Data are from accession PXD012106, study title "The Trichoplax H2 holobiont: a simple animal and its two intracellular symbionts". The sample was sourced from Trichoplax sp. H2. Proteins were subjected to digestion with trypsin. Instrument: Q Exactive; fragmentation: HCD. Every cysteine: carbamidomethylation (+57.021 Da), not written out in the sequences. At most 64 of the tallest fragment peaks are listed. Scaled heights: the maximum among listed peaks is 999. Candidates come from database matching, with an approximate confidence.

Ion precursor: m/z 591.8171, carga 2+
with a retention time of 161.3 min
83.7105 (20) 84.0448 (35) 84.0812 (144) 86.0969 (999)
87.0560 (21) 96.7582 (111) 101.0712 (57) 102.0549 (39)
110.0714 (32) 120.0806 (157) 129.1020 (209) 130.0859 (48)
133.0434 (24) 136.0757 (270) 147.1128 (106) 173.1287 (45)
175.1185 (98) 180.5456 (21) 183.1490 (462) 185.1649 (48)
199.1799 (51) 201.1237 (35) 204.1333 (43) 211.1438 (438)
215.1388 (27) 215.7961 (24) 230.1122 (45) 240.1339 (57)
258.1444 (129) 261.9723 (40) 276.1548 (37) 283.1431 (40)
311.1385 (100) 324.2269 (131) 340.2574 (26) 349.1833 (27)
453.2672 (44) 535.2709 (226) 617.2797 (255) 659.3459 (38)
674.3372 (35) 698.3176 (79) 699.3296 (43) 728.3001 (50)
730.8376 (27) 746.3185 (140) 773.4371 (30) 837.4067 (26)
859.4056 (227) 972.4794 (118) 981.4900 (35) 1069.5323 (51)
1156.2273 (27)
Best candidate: IPLIEPDEEK
Est. probability: 0.99
Modifications: none
Calculated mass: 1181.6180 Da
Error: +1.4 ppm
Share of listed intensity explained: 69%
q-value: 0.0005
Protein match: glutathione transferase (TRIADDRAFT_63817, B3RU76)
Position in protein: 108-117
Residues the ladder does not order: P6-E8
Peak labels: 86.0969 imm(L/I), 183.1490 a2, 211.1438 b2, 617.2797 y5, 859.4056 y7, 535.2709 y9++, 129.1020 y1-H2O, 84.0812 imm(K-NH3), 746.3185 y6, 324.2269 b3, 258.1444 y2-H2O, 972.4794 y8, 147.1128 y1, 1069.5323 y9, 728.3001 y6-H2O, 130.0859 y1-NH3, 453.2672 int. PLIE, 102.0549 imm(E), 276.1548 y2, 84.0448 imm(E-H2O)